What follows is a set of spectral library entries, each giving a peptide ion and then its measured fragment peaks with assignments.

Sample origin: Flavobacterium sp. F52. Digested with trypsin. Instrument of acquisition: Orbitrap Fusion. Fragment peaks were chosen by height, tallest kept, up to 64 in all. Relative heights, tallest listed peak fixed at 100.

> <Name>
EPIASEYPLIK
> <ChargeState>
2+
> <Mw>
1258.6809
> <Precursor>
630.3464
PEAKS
849.4686	100 = y7
920.5075	83 = y8
470.3321	69 = y4
633.3940	34 = y5
762.4441	25 = y6
1033.5865	18 = y9
322.1749	15 = b3-H2O
565.8259	14 = y10++
621.8354	14 = p-NH3++
661.3202	13 = int(PIASEY)
858.4387	13
393.2118	13 = b4-H2O
556.2898	11
211.1448	9 = int(PI)
621.8430	9
621.8188	9
294.1841	9
612.8344	9
556.2949	9
288.1505	9
612.3404	8
451.1800	8 = int(ASEY)
609.2823	7 = b6-H2O
548.2318	7
823.3818	7
480.2449	7 = b5-H2O
508.2919	7 = y9-H2O++
850.4291	7
808.4011	6
859.4066	6
430.2124	6
703.3652	6
380.1460	6 = int(SEY)
857.4207	6
260.1981	6 = y2
495.2639	6
790.3622	5 = b7
615.3979	5
515.2780	5
500.2589	5
398.2136	5
633.3419	5
543.3024	5
775.4075	5
448.2049	5
744.3862	5
365.2195	5
620.8240	5
773.4268	4
367.1603	4
573.3030	4
446.2644	4
903.4969	4
772.3333	4
832.4518	4 = y7-NH3
713.3311	4
869.3986	4 = b8-H2O
407.2045	4
568.2484	4
503.2473	4 = int(EYPL)
324.2287	4 = int(PLI)
481.2713	4
746.4233	4
774.3975	4
Confidence in the match: very strong, 99%

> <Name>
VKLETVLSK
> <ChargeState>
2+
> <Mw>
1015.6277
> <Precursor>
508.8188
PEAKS
789.4684	100 = y7
676.3837	36 = y6
459.2851	33 = y8++
659.3732	12
547.3433	12 = y5
816.4989	10
917.5653	9 = y8
450.7706	8 = y8-NH3++
815.4903	7
443.2486	7
270.1822	6
684.4243	6
347.2278	6 = y3
344.1832	6 = int(LET)
556.3327	4
407.7307	4
500.7590	4
341.2547	4 = b3
425.2361	4
500.2910	4
513.2849	4
228.1728	4 = b2
512.2612	3
703.4146	3
234.1458	3 = y2
513.2718	3
513.2919	3
771.4557	3 = y7-H2O
573.3677	3
814.4551	3
526.2616	3
500.2726	3
666.4205	3
671.4140	3
670.4119	3 = b6
415.2553	3
386.2125	2
469.1660	2
632.3281	2
383.2260	2
538.3229	2
702.4135	2
643.3237	2
715.3450	2
465.2440	2
602.2817	2
446.3065	2
500.2973	2
453.2251	2
632.3477	2
450.2744	2 = y8-H2O++
243.1340	2 = int(LE)
475.7317	2
718.3494	2
571.3405	2 = b5
399.2224	2
452.2123	2
562.7771	2
326.1710	2 = int(LET-H2O)
480.7590	2
312.1615	2
582.2613	2
545.2265	2
393.1755	2
Confidence in the match: very strong, 99%

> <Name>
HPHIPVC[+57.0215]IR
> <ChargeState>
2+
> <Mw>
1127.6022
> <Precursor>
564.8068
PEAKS
644.3536	100 = y5
555.8019	72 = p-H2O++
894.4927	45 = y7
757.4352	36 = y6
496.2755	25 = y8++
235.1190	18 = b2
354.1670	14 = b3-H2O
588.3041	11
850.3920	10
615.2844	9
447.7523	9 = y7++
762.3533	8
991.5474	7 = y8
994.4455	6
873.4772	5
555.7721	5
561.2937	5
557.2492	5
550.2901	5
740.4313	5
547.2988	5 = y4
234.1240	4
508.7508	4
701.3960	4
549.2842	4
555.7600	4
467.2540	3 = b4-H2O
507.7394	3
547.2866	3
431.2058	3 = y3-NH3
546.2731	3
452.7478	3
555.2810	3
543.7659	3
223.1591	3
875.4357	3
515.7707	3
886.4235	3
513.7628	3
447.2686	3 = int(HIPV)
312.1554	3
357.1601	3 = int(PVC[+57.0215])
557.7417	3
830.4771	3
468.7445	3 = b8-H2O++
399.2263	3
508.2660	3
687.3414	3
812.4283	3
741.3784	3
251.1620	3
521.2700	3
541.9483	3
418.2618	2
532.2781	2
348.2012	2 = int(PHI)
342.1581	2
236.1312	2
586.2526	2
473.2364	2
534.2624	2
756.3870	2
217.1078	2 = b2-H2O
265.1889	2
Confidence in the match: very strong, 99%

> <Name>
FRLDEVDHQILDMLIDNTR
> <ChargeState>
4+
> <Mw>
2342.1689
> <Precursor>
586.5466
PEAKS
741.3693	100 = b12++
618.3156	79 = y5
505.2347	52 = y4
807.3914	25 = b13++ isotope
806.8896	22 = b13++
570.7709	22 = b9++
627.8140	18 = b10++ isotope
731.3991	17 = y6
627.3131	15 = b10++
863.9417	11
683.8522	9 = b11++
863.4315	9 = b14++
390.2104	8 = y3
792.8926	6
732.8619	5 = b12-NH3++
488.2121	4 = y4-NH3
613.8179	4
849.4377	4
753.8910	3
515.2589	3 = b4-NH3
875.4187	3 = b7
679.8796	3
604.8084	3
618.8044	3 = b10-NH3++
692.8745	3
613.3308	2
544.9634	2
854.9267	2
373.1833	2 = y3-NH3
600.3005	2 = y5-H2O
723.3423	2
523.7154	2
414.2682	2
607.3172	2
634.7489	2
670.8609	2
732.3699	2 = b12-H2O++
705.3627	2
769.3723	2
862.4398	2 = y7
727.8417	2
559.0266	2
581.6263	2
840.9274	2
754.3685	2
601.2955	2 = y5-NH3
703.3115	2
487.2242	2 = y4-H2O
659.3668	2
556.7759	2
570.2856	2
483.6933	2
700.3280	2
799.8817	2
849.9753	1
564.2711	1
643.8657	1
659.5815	1
364.1676	1
605.3219	1
670.3635	1
741.2948	1
761.9776	1
656.3124	1
Confidence in the match: very strong, 99%